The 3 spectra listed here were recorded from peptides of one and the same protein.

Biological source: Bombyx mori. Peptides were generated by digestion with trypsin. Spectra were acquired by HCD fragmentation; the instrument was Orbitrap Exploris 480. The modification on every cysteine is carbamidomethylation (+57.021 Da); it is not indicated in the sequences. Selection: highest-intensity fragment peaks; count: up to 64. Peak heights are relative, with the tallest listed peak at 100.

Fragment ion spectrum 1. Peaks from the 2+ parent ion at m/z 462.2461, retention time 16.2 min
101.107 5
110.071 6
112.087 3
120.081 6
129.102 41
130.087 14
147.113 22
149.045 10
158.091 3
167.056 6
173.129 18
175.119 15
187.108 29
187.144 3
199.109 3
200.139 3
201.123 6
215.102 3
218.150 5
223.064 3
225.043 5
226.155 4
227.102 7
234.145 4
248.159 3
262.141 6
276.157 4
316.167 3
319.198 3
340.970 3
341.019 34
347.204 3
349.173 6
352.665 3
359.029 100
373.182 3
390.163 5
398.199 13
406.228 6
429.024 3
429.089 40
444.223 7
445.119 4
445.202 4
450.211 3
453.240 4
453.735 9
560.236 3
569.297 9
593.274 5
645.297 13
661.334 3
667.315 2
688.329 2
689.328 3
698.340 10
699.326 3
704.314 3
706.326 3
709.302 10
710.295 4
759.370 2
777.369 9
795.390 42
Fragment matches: 147.11 = y1 +K, 218.15 = y2 +A, 319.20 = y3 +T, 406.23 = y4 +S, 569.30 = y5 +Y, 698.34 = y6 +E, 795.39 = y7 +P, 398.20 = y7++, 226.16 = b2 +KP, 777.37 = b7, 129.10 = y1-H2O, 130.09 = y1-NH3, 200.14 = y2-H2O, 201.12 = y2-NH3, 688.33 = b6-H2O, 759.37 = b7-H2O, 101.11 = a1, 453.24 = p-H2O++, 453.74 = p-NH3++, 390.16 = internal PEY
Likeliest peptide: KPEYSTAK
Assignment confidence: 99%

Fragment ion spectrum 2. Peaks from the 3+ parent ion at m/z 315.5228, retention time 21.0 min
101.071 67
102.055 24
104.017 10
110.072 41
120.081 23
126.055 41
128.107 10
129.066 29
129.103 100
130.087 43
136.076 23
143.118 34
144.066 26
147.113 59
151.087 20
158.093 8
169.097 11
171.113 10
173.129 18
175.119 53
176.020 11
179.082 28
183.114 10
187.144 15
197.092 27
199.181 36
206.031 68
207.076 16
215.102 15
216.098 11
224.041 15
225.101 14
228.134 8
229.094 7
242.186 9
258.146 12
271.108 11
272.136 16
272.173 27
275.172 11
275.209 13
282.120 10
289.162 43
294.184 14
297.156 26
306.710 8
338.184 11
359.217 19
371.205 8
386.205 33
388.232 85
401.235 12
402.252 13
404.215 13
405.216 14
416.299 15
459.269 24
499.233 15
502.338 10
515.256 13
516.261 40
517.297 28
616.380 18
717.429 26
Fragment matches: 147.11 = y1 +K, 275.21 = y2 +K, 502.34 = y4 +NL, 616.38 = y5 +N, 717.43 = y6 +T, 359.22 = y6++, 129.07 = b2 +GA, 228.13 = b3 +V, 129.10 = y1-H2O, 130.09 = y1-NH3, 101.07 = a2
Likeliest peptide: GAVTNNLKK
Assignment confidence: 99%

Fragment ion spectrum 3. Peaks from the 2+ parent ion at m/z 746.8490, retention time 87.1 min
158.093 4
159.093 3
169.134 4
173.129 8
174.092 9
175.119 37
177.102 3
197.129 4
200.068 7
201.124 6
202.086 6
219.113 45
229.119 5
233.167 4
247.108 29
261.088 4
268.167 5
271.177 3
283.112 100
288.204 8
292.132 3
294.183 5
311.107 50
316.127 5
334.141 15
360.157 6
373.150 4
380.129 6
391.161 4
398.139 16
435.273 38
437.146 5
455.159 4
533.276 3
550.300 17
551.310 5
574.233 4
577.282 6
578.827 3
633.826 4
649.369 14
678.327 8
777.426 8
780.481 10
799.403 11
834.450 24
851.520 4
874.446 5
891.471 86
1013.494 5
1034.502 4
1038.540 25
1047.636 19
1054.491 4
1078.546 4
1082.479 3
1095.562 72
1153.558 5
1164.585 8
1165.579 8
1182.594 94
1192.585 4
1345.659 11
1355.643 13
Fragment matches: 175.12 = y1 +R, 288.20 = y2 +I, 435.27 = y3 +F, 550.30 = y4 +D, 649.37 = y5 +V, 777.43 = y6 +Q, 834.45 = y7 +G, 891.47 = y8 +G, 1038.54 = y9 +F, 1095.56 = y10 +G, 1182.59 = y11 +S, 1345.66 = y12 +Y, 311.11 = b2 +M[Oxidation]Y, 398.14 = b3 +S, 455.16 = b4 +G, 158.09 = y1-NH3, 271.18 = y2-NH3, 533.28 = y4-NH3, 874.45 = y8-NH3, 1164.59 = y11-H2O, 247.11 = b2-CH4SO, 334.14 = b3-CH4SO, 380.13 = b3-H2O, 391.16 = b4-CH4SO, 437.15 = b4-H2O, 283.11 = a2, 292.13 = internal SGF, 1165.58 = y11-H2O M+1
Likeliest peptide: M[Oxidation]YSGFGGQVDFIR
Assignment confidence: 99%

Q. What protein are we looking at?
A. Acetyl-CoA hydrolase (A0A8R2AN42).

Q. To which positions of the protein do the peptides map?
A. KPEYSTAK (46-53), GAVTNNLKK (294-302), MYSGFGGQVDFIR (373-385).

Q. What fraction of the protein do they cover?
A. They cover 6% of the protein, 30 of its 479 residues.